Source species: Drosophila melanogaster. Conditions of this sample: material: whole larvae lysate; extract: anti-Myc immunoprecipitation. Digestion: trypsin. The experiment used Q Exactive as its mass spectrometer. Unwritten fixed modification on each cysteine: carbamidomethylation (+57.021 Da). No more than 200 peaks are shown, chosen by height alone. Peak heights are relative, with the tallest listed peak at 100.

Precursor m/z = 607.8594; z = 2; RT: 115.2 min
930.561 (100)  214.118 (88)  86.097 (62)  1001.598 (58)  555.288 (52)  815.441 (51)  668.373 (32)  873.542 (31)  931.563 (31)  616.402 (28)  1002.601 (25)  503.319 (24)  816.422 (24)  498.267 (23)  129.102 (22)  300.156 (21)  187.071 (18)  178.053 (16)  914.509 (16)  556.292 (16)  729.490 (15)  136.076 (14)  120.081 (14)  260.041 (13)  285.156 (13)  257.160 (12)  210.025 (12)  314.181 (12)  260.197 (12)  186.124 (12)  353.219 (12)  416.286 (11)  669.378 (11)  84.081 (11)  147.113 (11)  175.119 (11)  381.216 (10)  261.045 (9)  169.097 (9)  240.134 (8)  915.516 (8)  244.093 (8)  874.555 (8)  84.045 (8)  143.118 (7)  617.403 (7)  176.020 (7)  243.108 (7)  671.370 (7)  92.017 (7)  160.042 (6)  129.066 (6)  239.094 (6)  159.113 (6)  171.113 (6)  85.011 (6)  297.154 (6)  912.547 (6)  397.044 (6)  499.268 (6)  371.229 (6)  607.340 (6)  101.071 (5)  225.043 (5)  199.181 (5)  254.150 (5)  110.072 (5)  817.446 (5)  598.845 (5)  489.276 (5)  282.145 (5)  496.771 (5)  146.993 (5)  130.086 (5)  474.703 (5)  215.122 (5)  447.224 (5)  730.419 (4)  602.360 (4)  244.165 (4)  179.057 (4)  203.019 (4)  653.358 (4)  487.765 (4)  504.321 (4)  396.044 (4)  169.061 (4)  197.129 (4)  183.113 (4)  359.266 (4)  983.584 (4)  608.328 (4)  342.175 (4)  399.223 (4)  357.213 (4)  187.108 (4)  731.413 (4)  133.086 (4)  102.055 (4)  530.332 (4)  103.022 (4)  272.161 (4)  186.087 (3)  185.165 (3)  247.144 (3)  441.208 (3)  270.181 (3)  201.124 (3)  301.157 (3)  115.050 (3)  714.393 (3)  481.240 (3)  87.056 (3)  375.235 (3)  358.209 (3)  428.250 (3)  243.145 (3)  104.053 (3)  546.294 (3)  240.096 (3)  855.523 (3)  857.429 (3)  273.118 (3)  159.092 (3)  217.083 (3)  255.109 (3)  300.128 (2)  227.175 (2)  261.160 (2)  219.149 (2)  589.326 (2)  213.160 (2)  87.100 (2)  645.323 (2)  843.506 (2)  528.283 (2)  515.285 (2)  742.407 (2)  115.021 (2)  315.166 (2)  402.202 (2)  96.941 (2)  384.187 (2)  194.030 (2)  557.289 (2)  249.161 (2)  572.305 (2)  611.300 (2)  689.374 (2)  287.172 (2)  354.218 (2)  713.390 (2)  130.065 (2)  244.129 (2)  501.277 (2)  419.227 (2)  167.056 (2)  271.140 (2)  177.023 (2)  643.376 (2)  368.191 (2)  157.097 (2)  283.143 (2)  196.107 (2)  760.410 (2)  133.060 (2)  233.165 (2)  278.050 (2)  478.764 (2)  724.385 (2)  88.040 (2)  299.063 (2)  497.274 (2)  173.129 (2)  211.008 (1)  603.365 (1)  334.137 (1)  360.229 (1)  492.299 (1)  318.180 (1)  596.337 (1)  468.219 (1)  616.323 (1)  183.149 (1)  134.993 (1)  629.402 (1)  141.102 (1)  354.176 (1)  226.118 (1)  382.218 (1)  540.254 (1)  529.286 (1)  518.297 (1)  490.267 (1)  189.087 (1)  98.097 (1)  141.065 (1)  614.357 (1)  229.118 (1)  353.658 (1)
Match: GGVAGGSILSGVLK
Confidence: firm
Also possible: -
Mods: none; Formula: C53H95N15O17; Mass error: +1.0 ppm; Intensity explained: 48%; Bond coverage: 11 of 13; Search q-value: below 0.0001; Residues whose order the peaks leave open: G6-S7
Fragment ions: 84.08 imm(K-NH3), 86.10 imm(L/I), 87.06 a2, 87.10 imm(L/I) 13C, 101.07 int(AG-CO), 115.05 b2, 129.07 int(AG), 129.10 y1-H2O, 130.09 y1-NH3, 143.12 int(VA-CO), 147.11 y1, 157.10 int(GV), 171.11 int(VA), 173.13 int(SI-CO), 183.11 int(SI-H2O), 185.17 int(VL-CO), 186.09 int(AGG), 186.12 a3, 196.11 b3-H2O, 199.18 int(IL-CO), 201.12 int(SI), 213.16 int(VL), 214.12 b3, 215.12 b3 13C, 226.12 int(SGV-H2O), 227.18 int(IL), 244.13 int(SGV), 257.16 a4, 260.20 y2, 270.18 int(GVL), 273.12 int(AGGS), 285.16 b4, 314.18 a5, 315.17 int(GGSI), 342.18 b5, 357.21 int(LSGV), 359.27 y3, 371.23 int(GSIL), 416.29 y4, 468.22 b7-H2O, 492.30 y11-H2O++, 503.32 y5, 504.32 y5 13C, 616.40 y6, 617.40 y6 13C, 729.49 y7, 855.52 y9-H2O, 873.54 y9, 912.55 y10-H2O, 930.56 y10, 931.56 y10 13C, 983.58 y11-H2O, 1001.60 y11, 1002.60 y11 13C